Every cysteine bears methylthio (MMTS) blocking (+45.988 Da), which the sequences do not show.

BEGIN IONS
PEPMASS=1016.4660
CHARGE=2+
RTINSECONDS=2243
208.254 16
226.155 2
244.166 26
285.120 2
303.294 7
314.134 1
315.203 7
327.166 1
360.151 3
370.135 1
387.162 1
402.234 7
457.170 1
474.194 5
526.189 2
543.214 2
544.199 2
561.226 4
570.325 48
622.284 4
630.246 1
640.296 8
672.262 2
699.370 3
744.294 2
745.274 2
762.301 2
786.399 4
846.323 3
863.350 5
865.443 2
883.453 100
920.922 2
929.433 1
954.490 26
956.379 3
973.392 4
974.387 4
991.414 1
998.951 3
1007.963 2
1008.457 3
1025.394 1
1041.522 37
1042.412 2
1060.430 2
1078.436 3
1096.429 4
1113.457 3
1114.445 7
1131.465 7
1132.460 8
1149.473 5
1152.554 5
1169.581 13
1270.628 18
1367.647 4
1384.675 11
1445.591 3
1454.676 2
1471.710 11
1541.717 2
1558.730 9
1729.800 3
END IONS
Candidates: {"SSQGNSSNTQSAPSEPASAPK": "99%"}
Mods: none
Elemental formula: C80H130N26O36
Calculated mass: 2030.9141 Da
Precursor mass error: +1.6 ppm
From protein: Protein kinase C binding protein 1 (Zmynd8, Q80Y82)
Taxon: Mus musculus
Fragment matches:
ion	m/z
y2	244.166
y3	315.203
y4	402.234
y6	570.325
y7	699.370
y8	786.399
y9	883.453
y10	954.490
y11	1041.522
y12	1169.581
y13	1270.628
y14	1384.675
y15	1471.710
y16	1558.730
y18	1729.800
y19(2+)	929.433
b4	360.151
b5	474.194
b6	561.226
b8	762.301
b9	863.350
b10	991.414
b11	1078.436
b12	1149.473
y2-18	226.155
y9-18	865.443
y12-17	1152.554
y14-17	1367.647
y15-17	1454.676
y16-17	1541.717
y19-17(2+)	920.922
b3-18	285.120
b5-17	457.170
b6-18	543.214
b6-17	544.199
b7-18	630.246
b8-18	744.294
b8-17	745.274
b9-17	846.323
b10-18	973.392
b10-17	974.387
b11-18	1060.430
b12-18	1131.465
b12-17	1132.460
b15-17	1445.591
int(PSE)	314.134
int(PASA)	327.166
int(SQGN)	387.162

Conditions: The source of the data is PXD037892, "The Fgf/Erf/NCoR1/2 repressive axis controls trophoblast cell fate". The specimen is from Mus musculus. Conditions of this sample: strain: TSGFP trophoblast stem cell line; material: trophoblast stem cells; genotype: Tbl1x-3xFlag overexpression; treatment: PD0325901; dose: 3 µM; extract: anti-FLAG co-immunoprecipitation of nuclear extract, on-bead digest; method: Q Exactive HF. The protease here was trypsin. Acquired with HCD fragmentation.